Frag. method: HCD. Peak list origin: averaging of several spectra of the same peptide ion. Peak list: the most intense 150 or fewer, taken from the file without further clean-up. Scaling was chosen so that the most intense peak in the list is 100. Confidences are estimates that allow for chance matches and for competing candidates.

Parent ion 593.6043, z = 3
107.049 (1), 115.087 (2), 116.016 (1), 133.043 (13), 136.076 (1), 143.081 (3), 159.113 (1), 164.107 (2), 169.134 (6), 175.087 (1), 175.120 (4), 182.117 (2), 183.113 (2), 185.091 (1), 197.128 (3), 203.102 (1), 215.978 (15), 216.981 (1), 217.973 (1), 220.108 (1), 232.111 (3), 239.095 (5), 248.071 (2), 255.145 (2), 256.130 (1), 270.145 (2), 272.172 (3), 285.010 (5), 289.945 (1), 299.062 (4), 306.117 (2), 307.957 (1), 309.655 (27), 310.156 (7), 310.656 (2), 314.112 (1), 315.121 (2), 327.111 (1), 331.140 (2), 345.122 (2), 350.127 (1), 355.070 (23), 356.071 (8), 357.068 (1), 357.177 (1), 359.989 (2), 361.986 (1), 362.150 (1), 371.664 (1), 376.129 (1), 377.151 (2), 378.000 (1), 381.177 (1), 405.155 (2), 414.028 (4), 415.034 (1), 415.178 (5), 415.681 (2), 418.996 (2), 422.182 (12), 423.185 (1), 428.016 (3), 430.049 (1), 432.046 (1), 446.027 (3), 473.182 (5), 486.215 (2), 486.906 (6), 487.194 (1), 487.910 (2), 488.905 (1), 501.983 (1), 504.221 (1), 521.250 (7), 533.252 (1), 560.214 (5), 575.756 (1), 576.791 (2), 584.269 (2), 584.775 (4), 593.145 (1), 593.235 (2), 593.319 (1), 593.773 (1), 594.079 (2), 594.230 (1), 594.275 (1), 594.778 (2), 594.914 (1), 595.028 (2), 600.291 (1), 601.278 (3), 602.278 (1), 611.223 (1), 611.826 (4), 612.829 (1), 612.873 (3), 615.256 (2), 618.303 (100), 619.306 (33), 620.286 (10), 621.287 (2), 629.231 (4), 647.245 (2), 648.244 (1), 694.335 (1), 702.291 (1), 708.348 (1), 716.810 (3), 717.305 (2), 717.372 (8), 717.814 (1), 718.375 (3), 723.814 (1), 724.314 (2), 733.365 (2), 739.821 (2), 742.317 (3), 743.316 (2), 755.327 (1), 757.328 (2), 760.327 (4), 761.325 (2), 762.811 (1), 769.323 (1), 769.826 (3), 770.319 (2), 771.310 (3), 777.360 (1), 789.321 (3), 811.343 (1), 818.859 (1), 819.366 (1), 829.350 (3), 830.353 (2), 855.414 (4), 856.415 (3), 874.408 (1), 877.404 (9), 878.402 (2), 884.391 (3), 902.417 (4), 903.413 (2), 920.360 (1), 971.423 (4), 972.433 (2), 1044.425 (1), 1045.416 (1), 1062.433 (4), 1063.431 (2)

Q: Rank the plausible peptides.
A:
#1 AAPSC[+57.0215]QSSLC[+57.0215]VPVSC[+57.0215]R (almost certain)

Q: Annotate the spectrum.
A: 175.120 y1 +R; 422.182 y3 +SC[+57.0215]; 521.250 y4 +V; 618.303 y5 +P; 309.655 y5++; 717.372 y6 +V; 877.404 y7 +C[+57.0215]; 818.859 y14++; 143.081 b2 +AA; 487.194 b5 +PSC[+57.0215]; 615.256 b6 +Q; 702.291 b7 +S; 789.321 b8 +S; 1062.433 b10 +LC[+57.0215]; 405.155 y3-NH3; 504.221 y4-NH3; 600.291 y5-H2O; 601.278 y5-NH3; 771.310 b8-H2O; 884.391 b9-H2O; 1044.425 b10-H2O; 115.087 a2; 761.325 a8; 169.134 int VP-CO; 185.091 int PS; 197.128 int VP; 248.071 int SC[+57.0215]; 256.130 int APS; 327.111 int PSC[+57.0215]-H2O; 345.122 int PSC[+57.0215]; 376.129 int SC[+57.0215]Q; 473.182 int PSC[+57.0215]Q; 560.214 int PSC[+57.0215]QS; 647.245 int PSC[+57.0215]QSS; 133.043 immonium C(cam); 310.156 y5++ 13C; 310.656 y5++ 13C2; 423.185 y3 13C; 602.278 y5-NH3 13C; 619.306 y5 13C; 648.244 int PSC[+57.0215]QSS 13C; 718.375 y6 13C; 819.366 y14++ 13C; 878.402 y7 13C; 1045.416 b10-H2O 13C; 1063.431 b10 13C

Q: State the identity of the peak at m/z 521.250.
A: It is y4 at m/z 521.250: the last 4 residues (VSCR), charge 1+.